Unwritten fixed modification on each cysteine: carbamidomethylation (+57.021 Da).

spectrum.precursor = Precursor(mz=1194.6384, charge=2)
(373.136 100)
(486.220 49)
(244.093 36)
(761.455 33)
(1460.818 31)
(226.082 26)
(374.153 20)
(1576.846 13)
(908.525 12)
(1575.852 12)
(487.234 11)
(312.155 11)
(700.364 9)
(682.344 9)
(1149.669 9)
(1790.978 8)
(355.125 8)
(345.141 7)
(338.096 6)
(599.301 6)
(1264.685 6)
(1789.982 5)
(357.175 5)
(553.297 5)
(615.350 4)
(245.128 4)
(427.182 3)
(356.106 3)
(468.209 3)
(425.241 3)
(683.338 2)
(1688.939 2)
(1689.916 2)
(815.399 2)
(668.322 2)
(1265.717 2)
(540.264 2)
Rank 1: (+42.01)-SNELLTIDPVDLQFPFELKK - 99%
Calculated monoisotopic mass: 2387.2624 Da
Mass error: -0.1 ppm
Cleavages seen: 11 of 19
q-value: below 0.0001
Residues the ladder does not order: S1-N2, P9-V10, L12-Q13, P15-K20
Interpreted peaks: 226.082 [b2-H2O] | 244.093 [b2] | 245.128 [internal-FP] | 312.155 [internal-DPV] | 345.141 [a3] | 355.125 [b3-H2O] | 356.106 [b3-NH3] | 357.175 [internal-NEL] | 373.136 [b3] | 425.241 [internal-IDPV] | 427.182 [internal-DPVD] | 468.209 [b4-H2O] | 486.220 [b4] | 553.297 [internal-PVDLQ] | 599.301 [b5] | 615.350 [internal-PFELK] | 682.344 [b6-H2O] | 700.364 [internal-PVDLQF] | 761.455 [y6] | 908.525 [y7] | 1149.669 [y9] | 1264.685 [y10] | 1460.818 [y12] | 1575.852 [y13] | 1576.846 [y13 iso1] | 1688.939 [y14] | 1789.982 [y15] | 1790.978 [y15 iso1]

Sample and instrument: Source species: Arabidopsis thaliana. Conditions of this sample: strain: Col-0; material: roots; treatment: naphthyl acetic acid; dose: 5 µM; time: 3 days after treatment (17 days growth); medium: 0.3x Murashige and Skoog, 1% sucrose, liquid; extract: anti-GFP co-immunoprecipitation of crosslinked microsomes. Digestion was done with trypsin. Source instrument: Q Exactive.